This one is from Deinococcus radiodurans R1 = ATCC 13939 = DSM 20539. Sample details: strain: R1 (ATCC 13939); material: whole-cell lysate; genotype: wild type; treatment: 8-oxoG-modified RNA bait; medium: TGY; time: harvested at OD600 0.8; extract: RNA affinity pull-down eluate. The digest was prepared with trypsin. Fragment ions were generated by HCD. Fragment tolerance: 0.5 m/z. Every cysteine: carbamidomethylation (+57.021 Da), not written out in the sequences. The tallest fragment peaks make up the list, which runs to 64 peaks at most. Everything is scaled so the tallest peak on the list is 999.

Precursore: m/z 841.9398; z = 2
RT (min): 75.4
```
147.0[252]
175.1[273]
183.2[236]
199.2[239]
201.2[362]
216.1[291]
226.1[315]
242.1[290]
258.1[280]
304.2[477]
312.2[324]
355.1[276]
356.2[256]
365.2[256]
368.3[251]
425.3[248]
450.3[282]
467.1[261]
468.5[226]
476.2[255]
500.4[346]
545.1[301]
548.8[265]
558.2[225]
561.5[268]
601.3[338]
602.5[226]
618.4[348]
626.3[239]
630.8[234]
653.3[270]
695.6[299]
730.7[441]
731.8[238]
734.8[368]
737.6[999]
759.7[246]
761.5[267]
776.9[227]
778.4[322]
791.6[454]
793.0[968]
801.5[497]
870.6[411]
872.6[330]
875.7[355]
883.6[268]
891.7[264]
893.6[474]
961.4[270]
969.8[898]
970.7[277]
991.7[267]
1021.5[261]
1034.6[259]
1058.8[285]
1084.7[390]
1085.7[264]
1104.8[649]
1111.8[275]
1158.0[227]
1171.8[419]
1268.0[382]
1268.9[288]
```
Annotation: y1 +R at 175.1, y8 at 730.7, y9 +A at 801.5, y10 +A at 872.6, y11 +P at 969.8, y12 +D at 1084.7, y13 +S at 1171.8, b3 +[+42.0106]-TAP at 312.2, b4 +L at 425.3, y8 M+1 at 731.8, y11 M+1 at 970.7, y12 M+1 at 1085.7
Proposed sequence: [+42.0106]-TAPLSSDPAAGAVAVSAR - 99%
Modified residues: acetylation on the N-terminus
Calculated mass: 1681.8635 Da
Precursor error: +0.9 ppm
Explained intensity: 21%
Cleavages seen: 9 of 17
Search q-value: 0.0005
Protein match: Amino acid ABC transporter, ATP-binding protein (DR_1648, Q9RTV6)
Position in protein: 2-19
Protein's organism: Deinococcus radiodurans
Observed mass: 1681.865 Da
Stretches of unproven order: T1-P3, G11-A17